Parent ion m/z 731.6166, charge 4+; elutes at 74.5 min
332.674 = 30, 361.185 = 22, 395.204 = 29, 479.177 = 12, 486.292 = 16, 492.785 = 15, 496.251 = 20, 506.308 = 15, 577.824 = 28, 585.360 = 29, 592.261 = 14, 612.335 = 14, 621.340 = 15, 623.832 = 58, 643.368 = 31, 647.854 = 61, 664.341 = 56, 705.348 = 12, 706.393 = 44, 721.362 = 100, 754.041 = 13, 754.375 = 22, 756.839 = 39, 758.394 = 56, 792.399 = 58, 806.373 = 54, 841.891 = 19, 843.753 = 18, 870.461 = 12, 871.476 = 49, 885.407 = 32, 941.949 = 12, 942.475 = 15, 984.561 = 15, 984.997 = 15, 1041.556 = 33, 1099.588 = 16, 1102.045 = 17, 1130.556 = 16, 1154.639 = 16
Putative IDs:
1. TSAIIVGDGQVLSAVNDVNDYAGPATGYR 0.90
Modifications: none
Calculated mass: 2922.4359 Da
Precursor error: +0.5 ppm
Precursor neutral mass: 2922.437 Da
Residues the ladder does not order: T1-I5, G7-V11, N16-Y21, P24-A25, G27-R29
Annotation: y6++ at 332.67, y7++ at 361.19, y3 at 395.20, b5 at 486.29, y4 at 496.25, b6 at 585.36, y6 at 664.34, y7 at 721.36, y14++ at 756.84, y8 at 792.40, y15++ at 806.37, y16++ at 841.89, y17++ at 885.41, y18++ at 941.95, b11 at 1041.56, b12 at 1154.64

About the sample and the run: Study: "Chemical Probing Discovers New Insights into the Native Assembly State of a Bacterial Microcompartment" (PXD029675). Organism of origin: Salmonella enterica subsp. enterica serovar Typhimurium str. LT2. The sample: strain: LT2; treatment: DSSO cross-linker. Peptides were produced with trypsin as the protease. Mass spectrometer Orbitrap Fusion Lumos, fragmentation CID.